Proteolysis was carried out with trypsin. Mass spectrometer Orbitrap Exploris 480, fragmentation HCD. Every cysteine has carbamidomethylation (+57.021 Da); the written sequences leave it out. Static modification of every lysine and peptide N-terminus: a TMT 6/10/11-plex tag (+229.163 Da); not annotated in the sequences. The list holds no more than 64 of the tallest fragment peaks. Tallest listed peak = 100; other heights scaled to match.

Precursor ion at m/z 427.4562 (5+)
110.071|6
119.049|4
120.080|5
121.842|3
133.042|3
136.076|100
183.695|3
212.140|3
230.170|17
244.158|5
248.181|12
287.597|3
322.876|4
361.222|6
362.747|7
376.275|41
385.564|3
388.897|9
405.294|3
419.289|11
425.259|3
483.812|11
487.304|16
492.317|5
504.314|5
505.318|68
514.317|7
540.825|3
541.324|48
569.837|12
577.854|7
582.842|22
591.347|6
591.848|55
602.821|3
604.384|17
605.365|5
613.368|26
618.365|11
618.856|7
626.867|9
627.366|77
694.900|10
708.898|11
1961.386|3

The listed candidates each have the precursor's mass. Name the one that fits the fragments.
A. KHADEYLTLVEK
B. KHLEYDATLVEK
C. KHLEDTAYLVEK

C, sequence KHLEDTAYLVEK. b and y ions matched: 5 for A, 8 for B and 12 for C.

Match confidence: 0.99
Peak identities: {"110.07": "imm(H)", "136.08": "imm(Y)", "230.17": "tag ion", "244.16": "y2-H2O^2+", "322.88": "b4^3+", "361.22": "b5^3+", "362.75": "b2^2+", "376.28": "y1", "419.29": "b3^2+", "483.81": "b4^2+", "487.30": "y2-H2O", "505.32": "y2", "541.32": "b5^2+", "582.84": "b6-H2O^2+", "591.85": "b6^2+", "604.38": "y3", "618.37": "b7-H2O^2+", "618.86": "b7-NH3^2+", "627.37": "b7^2+", "708.90": "b8^2+"}